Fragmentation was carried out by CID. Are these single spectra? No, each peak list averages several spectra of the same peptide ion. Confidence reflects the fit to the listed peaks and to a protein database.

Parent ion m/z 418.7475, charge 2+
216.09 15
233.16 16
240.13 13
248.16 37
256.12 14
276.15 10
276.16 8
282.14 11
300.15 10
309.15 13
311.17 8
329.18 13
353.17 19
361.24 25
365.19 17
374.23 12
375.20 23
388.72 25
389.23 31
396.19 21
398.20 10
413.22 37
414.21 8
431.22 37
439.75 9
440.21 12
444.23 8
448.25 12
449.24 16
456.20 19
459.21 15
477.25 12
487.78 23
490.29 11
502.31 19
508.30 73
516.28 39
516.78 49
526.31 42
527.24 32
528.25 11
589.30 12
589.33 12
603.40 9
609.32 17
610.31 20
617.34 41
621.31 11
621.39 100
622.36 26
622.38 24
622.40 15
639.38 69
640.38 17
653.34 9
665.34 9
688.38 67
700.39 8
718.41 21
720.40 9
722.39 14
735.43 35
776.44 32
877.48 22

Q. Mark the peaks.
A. 216.09 is b2, 248.16 is y2, 329.18 is b3, 361.24 is y3, 374.23 is int(LFI), 375.20 is int(NLF), 459.21 is b4-NH3, 490.29 is y4-H2O, 508.30 is y4, 621.39 is y5, 622.38 is y5 iso1, 622.40 is y5 iso1, 718.41 is y6-NH3, 735.43 is y6

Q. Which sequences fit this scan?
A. TNLFITK, 0.99